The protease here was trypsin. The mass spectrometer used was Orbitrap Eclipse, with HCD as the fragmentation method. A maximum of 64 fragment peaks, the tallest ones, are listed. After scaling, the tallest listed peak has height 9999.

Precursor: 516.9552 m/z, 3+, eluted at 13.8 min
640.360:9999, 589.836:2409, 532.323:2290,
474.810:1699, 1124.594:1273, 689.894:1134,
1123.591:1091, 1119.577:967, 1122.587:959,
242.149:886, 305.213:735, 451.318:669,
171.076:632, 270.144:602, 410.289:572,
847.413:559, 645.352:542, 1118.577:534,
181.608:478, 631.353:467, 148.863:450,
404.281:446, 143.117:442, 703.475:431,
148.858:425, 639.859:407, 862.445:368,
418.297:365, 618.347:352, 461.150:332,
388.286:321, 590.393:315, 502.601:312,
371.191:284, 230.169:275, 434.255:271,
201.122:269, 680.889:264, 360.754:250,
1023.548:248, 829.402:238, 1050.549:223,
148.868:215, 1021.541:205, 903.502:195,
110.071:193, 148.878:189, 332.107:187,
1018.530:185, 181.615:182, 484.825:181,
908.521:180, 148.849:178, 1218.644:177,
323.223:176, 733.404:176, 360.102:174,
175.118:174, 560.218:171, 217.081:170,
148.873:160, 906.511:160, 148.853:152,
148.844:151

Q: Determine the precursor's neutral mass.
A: The calculation (m/z − 1.00728) × 3 returns 1547.844 Da.

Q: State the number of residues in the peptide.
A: Length: 11 residues.

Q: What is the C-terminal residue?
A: Lysine, K.

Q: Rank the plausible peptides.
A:
#1 [Acetyl]-GAVTDDEVIRK[TMTpro]: 99%

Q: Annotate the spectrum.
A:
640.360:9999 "y8^2", 589.836:2409 "y7^2", 532.323:2290 "y6^2",
474.810:1699 "y5^2", 1124.594:1273 "none", 689.894:1134 "y9^2",
1123.591:1091 "none", 1119.577:967 "none", 1122.587:959 "none",
242.149:886 "a3", 305.213:735 "cleaved tag", 451.318:669 "y1",
171.076:632 "b2", 270.144:602 "b3", 410.289:572 "y4^2",
847.413:559 "none", 645.352:542 "none", 1118.577:534 "none",
181.608:478 "none", 631.353:467 "y8-H2O^2", 148.863:450 "none",
404.281:446 "none", 143.117:442 "none", 703.475:431 "y3-NH3",
148.858:425 "none", 639.859:407 "none", 862.445:368 "none",
418.297:365 "none", 618.347:352 "none", 461.150:332 "internal TDDE",
388.286:321 "none", 590.393:315 "y2-NH3", 502.601:312 "none",
371.191:284 "b4", 230.169:275 "none", 434.255:271 "none",
201.122:269 "internal VT", 680.889:264 "y9-H2O^2", 360.754:250 "y3^2",
1023.548:248 "none", 829.402:238 "none", 1050.549:223 "none",
148.868:215 "none", 1021.541:205 "none", 903.502:195 "none",
110.071:193 "none", 148.878:189 "none", 332.107:187 "internal TDD",
1018.530:185 "none", 181.615:182 "none", 484.825:181 "none",
908.521:180 "none", 148.849:178 "none", 1218.644:177 "none",
323.223:176 "none", 733.404:176 "none", 360.102:174 "internal DDE",
175.118:174 "none", 560.218:171 "none", 217.081:170 "internal TD",
148.873:160 "none", 906.511:160 "none", 148.853:152 "none",
148.844:151 "none"

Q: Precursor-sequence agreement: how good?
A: Calculated m/z: 516.9566; error: -2.7 ppm.

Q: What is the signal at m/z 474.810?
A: m/z 474.810 = y5^2; the last 5 residues (EVIRK), charge 2+.